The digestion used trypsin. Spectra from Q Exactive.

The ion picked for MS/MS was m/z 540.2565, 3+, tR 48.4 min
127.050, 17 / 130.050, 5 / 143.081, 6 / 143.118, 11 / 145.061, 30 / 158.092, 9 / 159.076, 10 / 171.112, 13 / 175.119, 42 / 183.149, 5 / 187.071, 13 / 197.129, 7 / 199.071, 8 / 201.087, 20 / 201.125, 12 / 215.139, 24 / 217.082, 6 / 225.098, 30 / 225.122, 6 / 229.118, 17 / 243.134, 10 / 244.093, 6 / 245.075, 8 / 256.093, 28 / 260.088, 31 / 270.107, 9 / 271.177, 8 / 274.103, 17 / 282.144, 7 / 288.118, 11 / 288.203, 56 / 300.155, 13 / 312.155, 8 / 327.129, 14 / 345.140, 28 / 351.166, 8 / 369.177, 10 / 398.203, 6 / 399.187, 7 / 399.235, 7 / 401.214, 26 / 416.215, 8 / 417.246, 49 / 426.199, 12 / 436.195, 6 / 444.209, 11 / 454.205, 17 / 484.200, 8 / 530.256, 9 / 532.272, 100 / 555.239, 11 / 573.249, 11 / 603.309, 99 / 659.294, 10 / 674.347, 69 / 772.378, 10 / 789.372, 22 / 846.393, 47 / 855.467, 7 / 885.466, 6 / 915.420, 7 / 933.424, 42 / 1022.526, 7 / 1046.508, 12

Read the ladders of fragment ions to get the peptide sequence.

The precursor at m/z 540.2565 with charge 3+ has a neutral mass of 1617.748 Da.

y ladder (C-terminus first), start = water + proton (19.018):
y1 175.119: +156.101 = R
y2 288.203: +113.084 = L/I
y3 417.246: +129.043 = E
y4 532.272: +115.026 = D
y5 603.309: +71.037 = A
y6 674.347: +71.038 = A
y7 789.372: +115.025 = D
y8 846.393: +57.021 = G
y9 933.424: +87.031 = S
y10 1046.508: +113.084 = L/I
From the last y ion up to MH+: 572.25 = an open gap

We read the b series from the N-terminus, starting from a proton (1.007):
b2 145.061: +144.054 = maybe G + S; order not shown
b3 274.103: +129.042 = E
b4 345.140: +71.037 = A
b5 444.209: +99.069 = V
b6 573.249: +129.040 = E

What the steps support is (144.054 Da)EAVELSGDAADELR; they leave the rest open. Each L may be isoleucine.

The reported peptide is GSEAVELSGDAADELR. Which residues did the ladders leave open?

144.054: GS, 144.053 by calculation
Peptide mass: 1617.748 Da (calculated).

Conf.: 0.99
Identified fragments: 127.050 [b2-H2O+], 143.081 [int AA], 143.118 [int AV-CO], 145.061 [b2+], 158.092 [y1-NH3+], 159.076 [int DA-CO], 171.112 [int AV], 175.119 [y1+], 187.071 [int DA], 199.071 [int SE-H2O], 201.087 [int EA], 201.125 [int LS], 215.139 [int EL-CO], 217.082 [int SE], 225.122 [int EL-H2O], 229.118 [int VE], 243.134 [int EL], 244.093 [int GDA], 245.075 [int DE], 256.093 [b3-H2O+], 260.088 [int SGD], 270.107 [int SEA-H2O], 271.177 [y2-NH3+], 274.103 [b3+], 282.144 [int EAV-H2O], 288.118 [int SEA], 288.203 [y2+], 300.155 [int EAV], 327.129 [b4-H2O+], 345.140 [b4+], 399.235 [y3-H2O+], 416.215 [a5+], 417.246 [y3+], 426.199 [b5-H2O+], 444.209 [b5+], 532.272 [y4+], 555.239 [b6-H2O+], 573.249 [b6+], 603.309 [y5+], 674.347 [y6+], 789.372 [y7+], 846.393 [y8+], 915.420 [y9-H2O+], 933.424 [y9+], 1046.508 [y10+]